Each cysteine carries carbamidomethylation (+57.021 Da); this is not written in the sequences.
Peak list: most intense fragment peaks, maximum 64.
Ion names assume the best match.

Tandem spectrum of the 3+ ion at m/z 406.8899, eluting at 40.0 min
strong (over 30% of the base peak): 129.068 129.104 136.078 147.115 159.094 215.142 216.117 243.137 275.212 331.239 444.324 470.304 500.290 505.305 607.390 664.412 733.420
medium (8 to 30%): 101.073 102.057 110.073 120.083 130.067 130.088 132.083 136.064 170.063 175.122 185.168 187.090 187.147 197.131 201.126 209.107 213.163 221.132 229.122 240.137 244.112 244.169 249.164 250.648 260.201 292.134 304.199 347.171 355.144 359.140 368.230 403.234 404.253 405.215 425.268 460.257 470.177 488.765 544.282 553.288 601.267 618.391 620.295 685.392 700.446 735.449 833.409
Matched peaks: [(147.115, "y1"), (275.212, "y2"), (404.253, "y3"), (505.305, "y4"), (618.391, "y5"), (733.420, "y6"), (460.257, "y7++"), (488.765, "y8++"), (553.288, "y9++"), (243.137, "b2"), (601.267, "b5"), (129.104, "y1-H2O"), (130.088, "y1-NH3"), (544.282, "y9-H2O++"), (215.142, "a2"), (359.140, "internal-GWD"), (102.057, "immonium E"), (159.094, "immonium W")]
Possible sequences:
- IEGWDITEKK: 0.99
Modifications: none
Elemental formula: C55H87N13O18
Calculated mass: 1217.6292 Da
Share of listed intensity explained: 39%
Backbone bonds with an ion: 9 of 9
Neutral mass: 1217.648 Da
Stretches of unproven order: none

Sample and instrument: The proteins had been digested by trypsin. Tandem mass spectra were obtained on Q Exactive HF-X by means of HCD fragmentation.